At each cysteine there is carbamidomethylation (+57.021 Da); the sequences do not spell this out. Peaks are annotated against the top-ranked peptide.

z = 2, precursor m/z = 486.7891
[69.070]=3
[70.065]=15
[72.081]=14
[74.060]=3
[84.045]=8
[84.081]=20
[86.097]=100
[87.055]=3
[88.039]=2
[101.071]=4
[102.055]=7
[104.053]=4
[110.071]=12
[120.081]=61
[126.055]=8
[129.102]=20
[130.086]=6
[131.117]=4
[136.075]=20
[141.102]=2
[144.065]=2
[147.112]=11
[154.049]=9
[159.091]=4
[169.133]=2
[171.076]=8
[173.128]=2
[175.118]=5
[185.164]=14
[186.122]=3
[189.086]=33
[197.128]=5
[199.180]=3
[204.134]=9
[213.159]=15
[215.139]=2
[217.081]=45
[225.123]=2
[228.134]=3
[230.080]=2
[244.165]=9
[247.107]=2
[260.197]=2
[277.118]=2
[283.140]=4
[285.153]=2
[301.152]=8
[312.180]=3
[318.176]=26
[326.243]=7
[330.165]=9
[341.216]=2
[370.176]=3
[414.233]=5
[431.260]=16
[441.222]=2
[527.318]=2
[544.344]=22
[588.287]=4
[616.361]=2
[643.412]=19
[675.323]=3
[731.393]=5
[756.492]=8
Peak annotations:
147.112,y1 +K
204.134,y2 +G
318.176,y3 +N
431.260,y4 +I
544.344,y5 +I
643.412,y6 +V
756.492,y7 +I
217.081,b2 +SE
330.165,b3 +I
129.102,y1-H2O
130.086,y1-NH3
186.122,y2-H2O
301.152,y3-NH3
414.233,y4-NH3
527.318,y5-NH3
189.086,a2
185.164,int IV-CO
213.159,int IV
228.134,int IN
285.153,int ING
326.243,int IVI
341.216,int IIN
72.081,imm V
84.045,imm E-H2O
84.081,imm K-NH3
86.097,imm L/I
87.055,imm N
102.055,imm E
Peptide: SEIVIINGK (very high)
Calculated monoisotopic mass: 971.5651 Da
Cleavages seen: 7 of 8
Precursor neutral mass: 971.564 Da
Order not fixed by the main ion series: S1-E2

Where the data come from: Organism: Mytilus edulis. The protease used was trypsin. Which instrument? Q Exactive.